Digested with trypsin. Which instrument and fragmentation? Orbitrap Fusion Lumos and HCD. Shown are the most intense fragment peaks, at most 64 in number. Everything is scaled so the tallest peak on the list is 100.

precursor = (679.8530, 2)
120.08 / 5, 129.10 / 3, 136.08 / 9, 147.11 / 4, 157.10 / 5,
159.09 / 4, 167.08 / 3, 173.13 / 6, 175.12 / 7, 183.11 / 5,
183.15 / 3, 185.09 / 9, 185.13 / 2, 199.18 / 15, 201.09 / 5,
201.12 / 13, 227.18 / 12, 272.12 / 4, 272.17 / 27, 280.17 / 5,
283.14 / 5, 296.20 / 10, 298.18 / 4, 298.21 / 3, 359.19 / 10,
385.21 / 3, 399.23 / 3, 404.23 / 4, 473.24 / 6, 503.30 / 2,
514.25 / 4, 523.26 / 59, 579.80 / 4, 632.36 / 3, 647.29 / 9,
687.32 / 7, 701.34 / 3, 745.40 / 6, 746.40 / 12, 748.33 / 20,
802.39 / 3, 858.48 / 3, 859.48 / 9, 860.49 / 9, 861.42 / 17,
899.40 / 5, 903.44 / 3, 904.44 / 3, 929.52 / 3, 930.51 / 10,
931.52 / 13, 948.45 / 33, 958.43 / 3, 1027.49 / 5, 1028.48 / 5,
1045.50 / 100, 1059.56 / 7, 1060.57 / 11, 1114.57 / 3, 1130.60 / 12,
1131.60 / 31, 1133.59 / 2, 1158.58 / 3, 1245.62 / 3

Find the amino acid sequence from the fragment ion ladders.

Charge 2+ and m/z 679.8530 put the neutral mass of the precursor at 1357.691 Da.

The y series goes from the C-terminus, and its starting value is water plus a proton (19.018):
y1 147.11: +128.09 = K
y3 359.19: +212.08 = a gap that could be D + P
y4 473.24: +114.05 = N
y ion 647.29: +174.05 = possibly S + S
y ion 748.33: +101.04 = T
y ion 861.42: +113.09 = L/I
y ion 948.45: +87.03 = S
y ion 1045.50: +97.05 = P
y ion 1158.58: +113.08 = L/I
y ion 1245.62: +87.04 = S
Last y ion to whole peptide (MH+): 113.08 = L/I

Putting the steps together: LSLPSLT{174.05}N{212.08}K. This is not a full sequence. Mass does not tell L from I, so L stands for either.

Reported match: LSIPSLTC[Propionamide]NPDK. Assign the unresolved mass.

174.05 Da is C[Propionamide], whose residues add up to 174.046.
212.08 Da is PD, whose residues add up to 212.080.
Peptide mass: 1357.691 Da (calculated).

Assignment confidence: 90%
Annotated peaks:
m/z 129.10: y1-18
m/z 147.11: y1
m/z 157.10: internal PS-28
m/z 167.08: internal PS-18
m/z 173.13: a2
m/z 183.11: b2-18
m/z 185.09: internal PS
m/z 201.12: b2
m/z 280.17: internal SIP-18
m/z 296.20: b3-18
m/z 298.18: internal SIP
m/z 359.19: y3
m/z 385.21: internal SIPS
m/z 399.23: internal PSLT
m/z 473.24: y4
m/z 514.25: y9-18^2
m/z 523.26: y9^2
m/z 579.80: y10^2
m/z 647.29: y5
m/z 687.32: internal PSLTC[Propionamide]N
m/z 748.33: y6
m/z 861.42: y7
m/z 948.45: y8
m/z 1027.49: y9-18
m/z 1028.48: y9-17
m/z 1045.50: y9
m/z 1158.58: y10
m/z 1245.62: y11